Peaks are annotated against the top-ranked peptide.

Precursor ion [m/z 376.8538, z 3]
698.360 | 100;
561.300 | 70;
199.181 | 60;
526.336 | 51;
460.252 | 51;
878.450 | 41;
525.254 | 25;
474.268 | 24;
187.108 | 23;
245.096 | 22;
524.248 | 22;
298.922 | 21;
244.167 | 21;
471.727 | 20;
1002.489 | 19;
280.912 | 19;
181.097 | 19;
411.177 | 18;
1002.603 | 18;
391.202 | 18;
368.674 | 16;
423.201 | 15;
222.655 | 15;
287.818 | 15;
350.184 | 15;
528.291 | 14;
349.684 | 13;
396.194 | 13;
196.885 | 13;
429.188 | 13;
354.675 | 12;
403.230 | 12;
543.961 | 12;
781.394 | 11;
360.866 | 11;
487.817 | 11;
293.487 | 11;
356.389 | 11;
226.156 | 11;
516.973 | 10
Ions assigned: 403.230 y3+; 474.268 y4+; 561.300 y5+; 698.360 y6+; 349.684 y6++; 423.201 y7++; 471.727 y8++; 187.108 b2+; 781.394 y7-CH4SO+; 391.202 y7-CH4SO++; 878.450 y8-CH4SO+
Call: SVPM[Oxidation]HSAIDR, firm
Molecular formula: C46H77N15O16S
Intensity explained: 38%
Bonds covered: 6 of 9
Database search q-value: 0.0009
Source protein: Coatomer subunit beta' (SEC27, P41811)
Observed mass: 1127.540 Da
Peptide ends: one end was not made by the enzyme

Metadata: Material from Saccharomyces cerevisiae was analysed. Sample details: material: affinity pull-down eluate. The protein sample was treated with trypsin for digestion. Measured on Orbitrap Fusion Lumos. These are deconvoluted peaks, so an ion of higher charge, the precursor included, can appear at its 1+ m/z.